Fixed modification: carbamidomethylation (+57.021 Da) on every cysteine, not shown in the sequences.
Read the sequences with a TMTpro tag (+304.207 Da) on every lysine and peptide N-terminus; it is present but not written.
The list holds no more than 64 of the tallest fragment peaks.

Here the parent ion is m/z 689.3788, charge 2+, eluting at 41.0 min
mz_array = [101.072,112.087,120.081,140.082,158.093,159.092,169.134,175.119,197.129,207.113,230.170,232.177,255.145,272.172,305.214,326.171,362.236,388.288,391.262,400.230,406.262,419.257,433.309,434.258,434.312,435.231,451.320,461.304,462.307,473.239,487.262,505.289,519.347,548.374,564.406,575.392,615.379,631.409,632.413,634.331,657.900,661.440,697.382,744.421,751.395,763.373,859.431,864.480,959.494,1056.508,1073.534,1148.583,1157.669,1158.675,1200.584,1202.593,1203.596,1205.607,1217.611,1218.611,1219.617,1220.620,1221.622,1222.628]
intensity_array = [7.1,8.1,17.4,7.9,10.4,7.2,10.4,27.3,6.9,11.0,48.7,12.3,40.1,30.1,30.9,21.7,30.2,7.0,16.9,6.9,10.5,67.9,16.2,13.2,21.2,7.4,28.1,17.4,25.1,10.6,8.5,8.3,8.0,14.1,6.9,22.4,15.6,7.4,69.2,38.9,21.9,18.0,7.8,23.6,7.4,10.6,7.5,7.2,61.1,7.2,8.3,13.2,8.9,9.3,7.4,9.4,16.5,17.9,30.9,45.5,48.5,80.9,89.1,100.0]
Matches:
  NPVEFSQPR, probability 99%
Modified residues: only the fixed ones | Chemical formula: C55[13C]7H97N15[15N]2O18 | Mass error: +4.2 ppm | Share of listed intensity explained: 32% | Backbone bonds with an ion: 7 of 8 | Measured neutral mass: 1376.743 Da | Stretches of unproven order: P2-V3
Interpreted peaks: 101.072 is Imm-Q | 112.087 is Imm-R-NH3 | 120.081 is Imm-F | 158.093 is y1-NH3 | 175.119 is y1 | 255.145 is y2-NH3 | 272.172 is y2 | 305.214 is intact tag | 326.171 is int PVE | 391.262 is a1 | 400.230 is y3 | 419.257 is b1 | 473.239 is int PVEF | 487.262 is y4 | 615.379 is b3 | 634.331 is y5 | 744.421 is b4 | 763.373 is y6 | 959.494 is y8

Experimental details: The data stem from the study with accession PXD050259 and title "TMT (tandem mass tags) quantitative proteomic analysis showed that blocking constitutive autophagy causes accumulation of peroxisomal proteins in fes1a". organism=Arabidopsis thaliana. The sample: material: seedlings; medium: MS solid medium. Digest: trypsin. MS/MS on Q Exactive HF, fragmentation by HCD.